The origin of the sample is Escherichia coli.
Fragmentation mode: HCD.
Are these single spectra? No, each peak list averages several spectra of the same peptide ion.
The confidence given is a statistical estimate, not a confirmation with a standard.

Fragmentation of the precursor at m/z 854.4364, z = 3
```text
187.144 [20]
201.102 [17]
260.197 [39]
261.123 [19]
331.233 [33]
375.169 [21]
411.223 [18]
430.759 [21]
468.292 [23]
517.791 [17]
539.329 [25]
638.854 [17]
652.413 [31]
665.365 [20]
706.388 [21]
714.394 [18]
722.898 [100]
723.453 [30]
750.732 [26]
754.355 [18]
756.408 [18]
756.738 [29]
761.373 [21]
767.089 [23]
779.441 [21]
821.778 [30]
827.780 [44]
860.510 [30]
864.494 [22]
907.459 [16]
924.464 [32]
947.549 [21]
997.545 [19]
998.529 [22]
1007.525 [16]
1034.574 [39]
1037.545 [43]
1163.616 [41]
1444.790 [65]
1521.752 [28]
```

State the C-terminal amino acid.
Residue: lysine (K).

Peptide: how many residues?
Number of residues: 23.

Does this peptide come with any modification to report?
Yes. On the peptide: phosphorylation on T1 and carbamidomethylation on C3.

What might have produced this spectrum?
{"T(+79.97)LC(+57.02)LHEGIIPALESSHALAHALK": "very high"}

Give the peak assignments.
y2 at 260.20, y3 at 331.23, y4 at 468.29, y5 at 539.33, y6 at 652.41, y7 at 723.45, y8 at 860.51, y8^2 at 430.76, y9 at 947.55, y10 at 1034.57, y10^2 at 517.79, y11 at 1163.62, y12^2 at 638.85, y14 at 1444.79, y14^2 at 722.90, y15^2 at 779.44, y17^2 at 864.49, y19^2 at 997.55, y21^3 at 756.41, y13-H2O^2 at 665.37, b19-H3PO4^2 at 998.53, precursor-H3PO4^3 at 821.78, PALE internal at 411.22, y21^3 isotope at 756.74